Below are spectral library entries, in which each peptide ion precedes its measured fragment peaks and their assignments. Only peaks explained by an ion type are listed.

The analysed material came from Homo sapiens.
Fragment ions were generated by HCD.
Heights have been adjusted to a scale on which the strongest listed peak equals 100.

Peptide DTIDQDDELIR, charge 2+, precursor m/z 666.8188
101.071	8	immonium Q
175.119	30	y(1)
187.145	10	int TI-CO
189.087	34	a(2)
199.071	13	b(2)-H2O
201.124	5	int ID-CO
215.139	4	int TI
217.082	39	b(2)
229.118	7	int ID
244.093	6	int DQ
288.203	12	y(2)
312.155	29	b(3)-H2O
330.164	4	b(3)
401.287	7	y(3)
435.720	6	y(7)-H2O++
530.331	16	y(4)
628.334	4	y(5)-NH3
645.358	23	y(5)
760.382	33	y(6)
871.420	15	y(7)-NH3
888.443	39	y(7)
985.451	3	y(8)-H2O
986.441	10	y(8)-NH3
1003.467	100	y(8)
1116.555	19	y(9)
Reliability: 0.99

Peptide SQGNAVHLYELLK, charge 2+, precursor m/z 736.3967
110.072	58	immonium H
129.102	64	y(1)-H2O
130.086	42	y(1)-NH3
136.076	65	immonium Y
147.113	100	y(1)
199.072	15	b(2)-NH3
216.098	78	b(2)
243.109	13	int GNA
251.150	17	int HL
260.197	50	y(2)
273.119	14	b(3)
373.280	22	y(3)
441.174	17	b(5)-NH3
458.200	22	b(5)
502.321	14	y(4)
557.269	13	b(6)
628.851	32	y(11)++
665.394	24	y(5)
684.368	14	y(12)-NH3++
694.327	26	b(7)
727.892	34	parent-NH3++
778.469	28	y(6)
807.408	26	b(8)
915.534	77	y(7)
970.471	20	b(9)
1014.602	33	y(8)
1085.621	18	y(9)
1099.517	40	b(10)
1212.604	39	b(11)
1256.695	60	y(11)
1325.680	17	b(12)
Reliability: 0.99

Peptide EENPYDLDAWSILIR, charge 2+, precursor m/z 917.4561
136.076	13	immonium Y
175.119	20	y(1)
187.072	4	int DA
231.097	7	a(2)
233.128	24	int PY-CO
241.081	21	b(2)-H2O
259.092	30	b(2)
261.123	5	int PY
288.204	13	y(2)
300.154	5	int LDA
355.124	34	b(3)-H2O
373.135	14	b(3)
376.151	48	int PYD
401.287	23	y(3)
490.190	6	int NPYD
514.372	12	y(4)
601.405	40	y(5)
731.388	47	y(12)++
787.479	42	y(6)
858.514	56	y(7)
973.546	91	y(8)
1086.632	63	y(9)
1201.659	86	y(10)
1364.723	42	y(11)
1461.772	100	y(12)
1575.822	7	y(13)
Reliability: 0.99

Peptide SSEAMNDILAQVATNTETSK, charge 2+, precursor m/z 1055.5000
147.112	3	y(1)
175.071	7	b(2)
201.086	6	int EA
234.144	9	y(2)
286.102	11	b(3)-H2O
288.118	6	int SEA
304.113	17	b(3)
335.191	18	y(3)
343.160	7	int NDI
357.139	14	b(4)-H2O
361.115	9	int MND
375.150	30	b(4)
432.152	10	int AMND
464.233	8	y(4)
474.203	3	int MNDI
488.180	6	b(5)-H2O
506.188	11	b(5)
565.282	20	y(5)
679.324	25	y(6)
718.231	15	b(7)-NH3
735.258	21	b(7)
780.370	39	y(7)
820.348	7	a(8)
830.326	13	b(8)-H2O
831.318	14	b(8)-NH3
834.387	6	y(8)-NH3
848.341	17	b(8)
851.408	83	y(8)
933.444	5	y(9)-NH3
943.420	6	b(9)-H2O
944.402	6	b(9)-NH3
950.474	53	y(9)
961.435	9	b(9)
1015.442	5	b(10)-NH3
1032.457	5	b(10)
1060.525	6	y(10)-H2O
1061.510	24	y(10)-NH3
1078.533	48	y(10)
1131.566	6	y(11)-H2O
1132.554	7	y(11)-NH3
1149.571	100	y(11)
1245.634	8	y(12)-NH3
1262.655	89	y(12)
1375.744	21	y(13)
1490.775	16	y(14)
1604.811	21	y(15)
1735.846	6	y(16)
Reliability: 0.99